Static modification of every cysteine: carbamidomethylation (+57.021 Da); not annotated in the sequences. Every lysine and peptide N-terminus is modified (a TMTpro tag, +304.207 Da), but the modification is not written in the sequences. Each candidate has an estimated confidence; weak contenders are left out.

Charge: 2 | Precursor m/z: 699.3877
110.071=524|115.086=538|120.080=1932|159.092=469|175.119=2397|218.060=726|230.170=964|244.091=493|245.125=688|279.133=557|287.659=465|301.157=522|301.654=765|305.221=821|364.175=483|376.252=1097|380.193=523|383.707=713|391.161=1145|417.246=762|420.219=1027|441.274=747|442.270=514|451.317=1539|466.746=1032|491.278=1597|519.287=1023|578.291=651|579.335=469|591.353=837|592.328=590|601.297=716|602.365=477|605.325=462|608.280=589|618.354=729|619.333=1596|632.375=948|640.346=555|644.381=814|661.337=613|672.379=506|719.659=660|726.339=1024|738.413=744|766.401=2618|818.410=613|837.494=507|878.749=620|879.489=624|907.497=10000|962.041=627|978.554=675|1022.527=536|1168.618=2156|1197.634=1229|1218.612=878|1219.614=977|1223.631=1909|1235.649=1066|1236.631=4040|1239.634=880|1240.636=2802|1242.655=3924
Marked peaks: 175.119 -> y1; 420.219 -> y4; 519.287 -> y5; 632.375 -> y6; 907.497 -> y8; 1022.527 -> y9; 376.252 -> b1; 491.278 -> b2; 619.333 -> b3; 766.401 -> b4; 879.489 -> b5; 978.554 -> b6; 245.125 -> y2-NH3; 738.413 -> a4; 391.161 -> int(DQF); 417.246 -> int(FLVG); 120.080 -> immonium F
Suggested sequence: ADQFLVGTSR (prob. 99%)
Modifications: only the fixed ones
Formula: C55[13C]7H101N15[15N]2O19
Mass error: -1.9 ppm
Matched intensity: 40%
Bond coverage: 7 of 9
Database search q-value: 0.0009
Taxon: Homo sapiens
Measured neutral mass: 1396.761 Da
Order not fixed by the main ion series: G7-S9

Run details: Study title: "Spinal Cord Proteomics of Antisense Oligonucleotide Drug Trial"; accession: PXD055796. The sample was obtained from Homo sapiens. Conditions of this sample: run type: fraction series; material: spinal cord tissue; extract: high-pH reversed-phase peptide fraction; fraction: 86. Enzyme used for proteolysis: trypsin. The fragmentation method was HCD, and the measurements were made on Orbitrap Astral.